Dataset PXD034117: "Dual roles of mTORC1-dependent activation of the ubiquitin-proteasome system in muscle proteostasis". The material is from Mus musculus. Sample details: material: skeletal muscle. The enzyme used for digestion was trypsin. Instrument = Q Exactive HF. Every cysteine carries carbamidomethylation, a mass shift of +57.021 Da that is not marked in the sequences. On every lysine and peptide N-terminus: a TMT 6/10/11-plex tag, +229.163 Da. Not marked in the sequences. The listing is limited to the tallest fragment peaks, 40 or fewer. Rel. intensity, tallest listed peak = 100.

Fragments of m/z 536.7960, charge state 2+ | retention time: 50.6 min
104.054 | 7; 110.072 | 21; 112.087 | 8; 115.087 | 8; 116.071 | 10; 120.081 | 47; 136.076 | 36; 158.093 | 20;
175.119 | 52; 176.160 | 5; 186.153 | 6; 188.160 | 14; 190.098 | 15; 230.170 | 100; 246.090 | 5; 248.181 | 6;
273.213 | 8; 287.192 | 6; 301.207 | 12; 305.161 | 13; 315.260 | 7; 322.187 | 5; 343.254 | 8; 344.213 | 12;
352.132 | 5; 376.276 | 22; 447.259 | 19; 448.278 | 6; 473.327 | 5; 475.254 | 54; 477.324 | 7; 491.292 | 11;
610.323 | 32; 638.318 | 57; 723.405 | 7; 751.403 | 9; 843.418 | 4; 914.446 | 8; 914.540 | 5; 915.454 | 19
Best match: GGMYIFR (almost certain, 99%)
Precursor error: +3.4 ppm
Bonds covered: 6 of 6
Protein match: Obscurin (Obscn, A2AAJ9)
Residues: 8536-8542
Protein's organism: Mus musculus
Precursor neutral mass: 1071.577 Da
Fragment matches:
104.054 | 7 <M immonium>; 110.072 | 21 <unknown>; 112.087 | 8 <R-NH3 immonium>; 115.087 | 8 <unknown>; 116.071 | 10 <unknown>; 120.081 | 47 <F immonium>; 136.076 | 36 <Y immonium>; 158.093 | 20 <y1-NH3+>;
175.119 | 52 <y1+>; 176.160 | 5 <unknown>; 186.153 | 6 <unknown>; 188.160 | 14 <unknown>; 190.098 | 15 <unknown>; 230.170 | 100 <tag ion>; 246.090 | 5 <unknown>; 248.181 | 6 <unknown>;
273.213 | 8 <unknown>; 287.192 | 6 <b1+>; 301.207 | 12 <unknown>; 305.161 | 13 <y2-NH3+>; 315.260 | 7 <unknown>; 322.187 | 5 <y2+>; 343.254 | 8 <unknown>; 344.213 | 12 <b2+>;
352.132 | 5 <GMY internal>; 376.276 | 22 <unknown>; 447.259 | 19 <a3+>; 448.278 | 6 <unknown>; 473.327 | 5 <unknown>; 475.254 | 54 <b3+>; 477.324 | 7 <unknown>; 491.292 | 11 <unknown>;
610.323 | 32 <a4+>; 638.318 | 57 <b4+>; 723.405 | 7 <a5+>; 751.403 | 9 <b5+>; 843.418 | 4 <unknown>; 914.446 | 8 <unknown>; 914.540 | 5 <unknown>; 915.454 | 19 <unknown>